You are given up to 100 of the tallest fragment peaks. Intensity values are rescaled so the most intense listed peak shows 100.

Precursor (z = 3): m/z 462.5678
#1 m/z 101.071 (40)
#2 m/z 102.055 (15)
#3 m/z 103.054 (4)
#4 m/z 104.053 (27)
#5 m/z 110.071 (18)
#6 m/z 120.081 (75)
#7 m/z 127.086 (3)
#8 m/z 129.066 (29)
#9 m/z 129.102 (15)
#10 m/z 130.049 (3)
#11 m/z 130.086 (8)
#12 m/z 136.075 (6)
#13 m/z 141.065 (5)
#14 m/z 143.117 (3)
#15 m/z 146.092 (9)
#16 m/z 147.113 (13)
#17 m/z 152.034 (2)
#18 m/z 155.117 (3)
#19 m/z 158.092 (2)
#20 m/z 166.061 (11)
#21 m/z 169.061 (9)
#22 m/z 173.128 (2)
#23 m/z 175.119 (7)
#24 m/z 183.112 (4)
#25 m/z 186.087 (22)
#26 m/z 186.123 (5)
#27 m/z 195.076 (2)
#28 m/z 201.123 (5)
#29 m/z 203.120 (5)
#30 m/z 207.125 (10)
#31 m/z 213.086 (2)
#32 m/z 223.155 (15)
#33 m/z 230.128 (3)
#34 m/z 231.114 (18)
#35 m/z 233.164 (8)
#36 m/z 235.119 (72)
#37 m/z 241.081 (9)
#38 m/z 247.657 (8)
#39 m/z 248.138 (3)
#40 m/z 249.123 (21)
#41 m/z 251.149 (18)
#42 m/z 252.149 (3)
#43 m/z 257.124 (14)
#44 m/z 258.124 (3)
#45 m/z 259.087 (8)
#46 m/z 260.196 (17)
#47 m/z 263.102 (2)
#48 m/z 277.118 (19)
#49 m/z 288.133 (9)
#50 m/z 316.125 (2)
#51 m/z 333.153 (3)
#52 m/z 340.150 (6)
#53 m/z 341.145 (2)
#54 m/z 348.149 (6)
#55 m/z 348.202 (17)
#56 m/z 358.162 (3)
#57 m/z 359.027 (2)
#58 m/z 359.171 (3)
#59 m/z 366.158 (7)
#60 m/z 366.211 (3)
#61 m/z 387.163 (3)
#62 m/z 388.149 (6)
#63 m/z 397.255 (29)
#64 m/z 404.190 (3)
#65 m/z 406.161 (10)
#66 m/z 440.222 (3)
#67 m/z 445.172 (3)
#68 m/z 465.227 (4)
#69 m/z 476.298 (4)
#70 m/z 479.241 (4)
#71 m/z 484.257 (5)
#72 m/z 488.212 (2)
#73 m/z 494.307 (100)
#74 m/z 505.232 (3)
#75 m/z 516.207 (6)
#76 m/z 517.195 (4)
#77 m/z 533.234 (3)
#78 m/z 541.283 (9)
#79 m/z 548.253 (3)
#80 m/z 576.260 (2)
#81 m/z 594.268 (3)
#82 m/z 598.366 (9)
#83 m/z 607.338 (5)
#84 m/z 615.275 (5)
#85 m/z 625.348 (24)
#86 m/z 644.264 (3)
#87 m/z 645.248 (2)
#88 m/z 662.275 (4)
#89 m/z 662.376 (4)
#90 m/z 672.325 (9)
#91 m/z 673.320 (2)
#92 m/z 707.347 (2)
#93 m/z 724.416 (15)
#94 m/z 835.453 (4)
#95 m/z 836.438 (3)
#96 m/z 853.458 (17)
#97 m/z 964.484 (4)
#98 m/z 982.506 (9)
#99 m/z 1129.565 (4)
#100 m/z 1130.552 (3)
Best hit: AGQFEEVMPHIK (confident)
Mods: none
Chemical formula: C62H96N16O18S
Monoisotopic mass: 1384.6809 Da
Precursor mass error: +0.5 ppm
Share of listed intensity explained: 77%
Labelled peaks: 101.07: a2+ | 102.06: imm(E) | 104.05: imm(M) | 110.07: imm(H) | 120.08: imm(F) | 129.07: b2+ | 129.10: y1-H2O+ | 130.09: y1-NH3+ | 147.11: y1+ | 158.09: internal GQ-CO | 186.09: internal GQ | 203.12: internal VM-CO | 207.13: internal PH-CO | 223.16: internal HI-CO | 231.11: internal VM | 235.12: internal PH | 247.66: y4++ | 249.12: internal FE-CO | 251.15: internal HI | 257.12: b3+ | 260.20: y2+ | 277.12: internal FE | 333.15: internal GQF | 340.15: internal EEV-H2O | 348.20: internal PHI | 358.16: internal EEV | 366.16: internal MPH | 387.16: b4-NH3+ | 388.15: internal FEE-H2O | 397.26: y3+ | 404.19: b4+ | 406.16: internal FEE | 465.23: internal VMPH | 476.30: y4-H2O+ | 479.24: internal MPHI | 494.31: y4+ | 516.21: b5-NH3+ | 533.23: b5+ | 625.35: y5+ | 644.26: b6-H2O+ | 645.25: b6-NH3+ | 662.28: b6+ | 724.42: y6+ | 835.45: y7-H2O+ | 836.44: y7-NH3+ | 853.46: y7+ | 964.48: y8-H2O+ | 982.51: y8+ | 1129.57: y9+

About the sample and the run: Organism: Mytilus edulis. Sample details: material: digestive gland mitochondria; extract: phosphoprotein enrichment; treatment: normoxic control. Protease for the digest: trypsin. Data were collected on Q Exactive.